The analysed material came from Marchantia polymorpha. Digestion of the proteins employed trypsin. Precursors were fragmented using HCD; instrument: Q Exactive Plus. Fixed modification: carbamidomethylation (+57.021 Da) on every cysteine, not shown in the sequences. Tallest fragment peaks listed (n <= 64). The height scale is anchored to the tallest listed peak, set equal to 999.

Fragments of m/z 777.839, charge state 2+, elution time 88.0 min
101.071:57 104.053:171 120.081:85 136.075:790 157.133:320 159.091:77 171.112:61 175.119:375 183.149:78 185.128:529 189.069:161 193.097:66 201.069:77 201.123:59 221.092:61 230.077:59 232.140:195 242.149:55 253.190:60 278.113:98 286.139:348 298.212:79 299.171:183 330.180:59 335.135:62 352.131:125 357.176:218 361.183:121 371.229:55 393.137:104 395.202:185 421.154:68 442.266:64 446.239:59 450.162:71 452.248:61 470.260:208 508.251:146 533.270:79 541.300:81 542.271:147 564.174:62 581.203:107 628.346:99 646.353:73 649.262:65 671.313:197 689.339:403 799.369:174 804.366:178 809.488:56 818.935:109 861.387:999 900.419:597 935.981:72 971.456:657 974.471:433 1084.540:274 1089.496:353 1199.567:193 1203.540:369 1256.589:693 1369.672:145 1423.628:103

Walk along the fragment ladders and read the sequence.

Precursor m/z = 777.839, charge = 2+, neutral mass = 1553.663 Da.

y series from the C-terminal end, starting value H2O + H+ (19.018):
y1 175.119: +156.101 = R
y2 232.140: +57.021 = G
y3 395.202: +163.062 = Y
y4 542.271: +147.069 = F
y5 689.339: +147.068 = F
y6 804.366: +115.027 = D
y7 861.387: +57.021 = G
y8 974.471: +113.084 = L/I
y9 1089.496: +115.025 = D
y10 1203.540: +114.044 = N
y12 1423.628: +220.088 = a gap that fits G + Y (order open)
From the end of the y ladder to the whole peptide (MH+): 131.04 = M

Here is the b series, read from the N-terminus and starting from a proton (1.007):
b2 189.069: +188.062 = a gap that fits G + M, or S + T (order open)
b3 352.131: +163.062 = Y
b5 581.203: +229.072 = a gap that fits D + N (order open)

From b 189.069, y 1423.628 and the neutral mass: 57.02 = G

Peptide: MGYNDLGDFFYGR | calculated mass: 1553.661 Da. These steps cannot tell L from I.

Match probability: 0.99
Explained peaks: y1 = 175.119, y2 = 232.140, y3 = 395.202, y4 = 542.271, y5 = 689.339, y6 = 804.366, y7 = 861.387, y8 = 974.471, y9 = 1089.496, y10 = 1203.540, y12 = 1423.628, b2 = 189.069, b3 = 352.131, b5 = 581.203, b5-NH3 = 564.174, internal-LG = 171.112, internal-GY-CO = 193.097, internal-GY = 221.092, internal-ND = 230.077, internal-YN = 278.113, internal-DLG = 286.139, internal-GYN = 335.135, internal-YND = 393.137, internal-GYND = 450.162, imm. M = 104.053, imm. F = 120.081, imm. Y = 136.075
Another precursor seems to contribute: LAIGDLATQYFADR (2+), giving b2 = 185.128, b3 = 298.212, y3 = 361.183, b5 = 470.260, y4 = 508.251, y5 = 671.313, y6 = 799.369, y7 = 900.419, y8 = 971.456, y9 = 1084.540, y10 = 1199.567, y11 = 1256.589, y12 = 1369.672